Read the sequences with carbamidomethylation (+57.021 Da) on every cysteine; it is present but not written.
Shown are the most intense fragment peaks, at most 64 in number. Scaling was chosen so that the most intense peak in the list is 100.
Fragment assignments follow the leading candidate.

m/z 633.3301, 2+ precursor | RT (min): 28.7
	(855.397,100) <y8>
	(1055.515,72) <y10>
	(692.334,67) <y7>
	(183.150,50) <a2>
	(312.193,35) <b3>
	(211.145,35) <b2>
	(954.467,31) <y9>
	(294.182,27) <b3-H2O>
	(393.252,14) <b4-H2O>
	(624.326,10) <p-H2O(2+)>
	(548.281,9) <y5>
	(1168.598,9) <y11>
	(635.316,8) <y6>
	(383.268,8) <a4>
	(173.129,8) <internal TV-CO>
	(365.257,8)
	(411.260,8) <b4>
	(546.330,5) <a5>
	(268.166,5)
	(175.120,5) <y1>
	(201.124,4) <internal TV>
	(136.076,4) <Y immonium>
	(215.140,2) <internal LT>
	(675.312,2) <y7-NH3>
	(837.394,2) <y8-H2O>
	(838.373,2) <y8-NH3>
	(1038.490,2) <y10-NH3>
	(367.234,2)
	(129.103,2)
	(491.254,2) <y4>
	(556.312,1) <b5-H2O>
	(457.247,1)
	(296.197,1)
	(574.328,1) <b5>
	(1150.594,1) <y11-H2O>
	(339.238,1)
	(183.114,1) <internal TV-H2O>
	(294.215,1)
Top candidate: PLTVYGSGSQTR
Probability correct: 0.99
Modified residues: none
Intensity explained: 96%
Bonds covered: 9 of 11
Protein: UDP-glucuronic acid decarboxylase 1 (UXS1, Q8NBZ7)
Taxon: Homo sapiens
Neutral mass: 1264.646 Da
Order not fixed by the main ion series: S9-T11

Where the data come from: The material is from Homo sapiens. The fragments were produced by HCD.